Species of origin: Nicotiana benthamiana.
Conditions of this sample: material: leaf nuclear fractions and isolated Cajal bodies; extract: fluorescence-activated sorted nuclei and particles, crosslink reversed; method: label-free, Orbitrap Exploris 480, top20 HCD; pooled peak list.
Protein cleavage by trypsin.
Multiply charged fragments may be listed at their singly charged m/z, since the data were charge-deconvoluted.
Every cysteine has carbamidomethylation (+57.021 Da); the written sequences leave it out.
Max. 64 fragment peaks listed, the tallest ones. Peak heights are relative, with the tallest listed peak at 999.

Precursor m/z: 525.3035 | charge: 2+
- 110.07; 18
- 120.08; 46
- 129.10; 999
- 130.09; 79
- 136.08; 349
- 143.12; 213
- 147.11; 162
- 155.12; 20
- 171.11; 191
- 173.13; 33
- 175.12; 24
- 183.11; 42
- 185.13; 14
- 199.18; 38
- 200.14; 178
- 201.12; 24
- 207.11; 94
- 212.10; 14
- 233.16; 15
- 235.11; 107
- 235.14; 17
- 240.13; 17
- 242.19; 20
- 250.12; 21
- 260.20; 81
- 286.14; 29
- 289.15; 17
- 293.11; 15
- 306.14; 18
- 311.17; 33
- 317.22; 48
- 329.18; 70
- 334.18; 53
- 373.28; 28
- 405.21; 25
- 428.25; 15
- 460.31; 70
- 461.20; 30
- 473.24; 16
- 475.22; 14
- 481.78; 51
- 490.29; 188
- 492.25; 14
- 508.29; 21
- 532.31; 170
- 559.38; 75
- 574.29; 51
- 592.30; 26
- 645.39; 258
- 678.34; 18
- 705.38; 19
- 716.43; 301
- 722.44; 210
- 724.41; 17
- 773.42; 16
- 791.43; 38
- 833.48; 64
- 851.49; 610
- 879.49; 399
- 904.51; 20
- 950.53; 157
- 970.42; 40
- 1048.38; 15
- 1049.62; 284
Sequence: VAYAISQGLK - 50% / VAYALSQGLK - 50%
I/L variants: identical fragment masses.
Labelled peaks for the first candidate:
* 129.10 = y1-H2O
* 130.09 = y1-NH3
* 136.08 = Imm-Y
* 143.12 = a2
* 147.11 = y1
* 171.11 = b2
* 242.19 = y2-H2O
* 260.20 = y2
* 306.14 = int AYA
* 311.17 = int ISQ-H2O
* 317.22 = y3
* 329.18 = int ISQ
* 334.18 = b3
* 405.21 = b4
* 428.25 = y4-NH3
* 532.31 = y5
* 645.39 = y6
* 716.43 = y7
* 879.49 = y8
* 950.53 = y9